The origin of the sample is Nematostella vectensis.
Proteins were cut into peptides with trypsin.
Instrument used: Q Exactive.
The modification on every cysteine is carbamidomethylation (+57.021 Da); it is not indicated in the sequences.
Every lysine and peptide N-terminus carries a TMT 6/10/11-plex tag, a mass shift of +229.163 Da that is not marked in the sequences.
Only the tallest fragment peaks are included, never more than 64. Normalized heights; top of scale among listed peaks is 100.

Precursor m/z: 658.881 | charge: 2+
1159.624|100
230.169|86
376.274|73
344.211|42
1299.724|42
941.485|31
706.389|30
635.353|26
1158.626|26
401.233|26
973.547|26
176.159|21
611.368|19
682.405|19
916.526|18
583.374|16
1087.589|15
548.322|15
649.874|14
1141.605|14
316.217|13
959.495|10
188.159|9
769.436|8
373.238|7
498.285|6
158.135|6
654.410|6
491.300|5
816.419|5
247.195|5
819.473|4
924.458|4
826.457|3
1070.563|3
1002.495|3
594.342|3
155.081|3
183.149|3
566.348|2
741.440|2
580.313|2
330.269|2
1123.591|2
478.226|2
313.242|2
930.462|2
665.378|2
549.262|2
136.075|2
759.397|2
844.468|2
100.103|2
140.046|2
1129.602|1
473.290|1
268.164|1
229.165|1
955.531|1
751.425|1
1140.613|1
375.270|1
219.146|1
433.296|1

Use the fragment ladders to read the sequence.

With a charge of 2+, the precursor at m/z 658.881 amounts to 1315.747 Da as a neutral molecule.

We read the y series from the C-terminus, starting from water plus a proton (19.018):
y1 376.274: +357.256 = K(+229.16)
y2 491.300: +115.026 = D
y3 548.322: +57.022 = G
y4 635.353: +87.031 = S
y5 706.389: +71.036 = A
y6 819.473: +113.084 = L/I
y7 916.526: +97.053 = P
y8 973.547: +57.021 = G
Whole peptide (MH+) minus the last y ion: 343.21 = N with the terminal +229.16

In the b series, reading runs from the N-terminus and begins at a proton (1.007):
b1 344.211: +343.204 = N with the terminal +229.16
b2 401.233: +57.022 = G
b3 498.285: +97.052 = P
b4 611.368: +113.083 = L/I
b5 682.405: +71.037 = A
b6 769.436: +87.031 = S
b7 826.457: +57.021 = G
b8 941.485: +115.028 = D
The gap from the last b ion to the whole peptide (MH+, less water) is 357.26, which corresponds to K(+229.16)

The spectrum is assigned to NGPIASGDK, calculated mass 1315.750 Da. Telling L from I takes more than these masses.

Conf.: 99%
Assignments:
  155.081 GP internal
  230.169 whole tag
  268.164 GPI internal
  316.217 a1
  344.211 b1
  373.238 a2
  376.274 y1
  401.233 b2
  473.290 y2-H2O
  491.300 y2
  498.285 b3
  548.322 y3
  583.374 a4
  594.342 b4-NH3
  611.368 b4
  635.353 y4
  649.874 parent-H2O++
  654.410 a5
  665.378 b5-NH3
  682.405 b5
  706.389 y5
  741.440 a6
  751.425 b6-H2O
  769.436 b6
  819.473 y6
  826.457 b7
  916.526 y7
  924.458 b8-NH3
  941.485 b8
  955.531 y8-H2O
  973.547 y8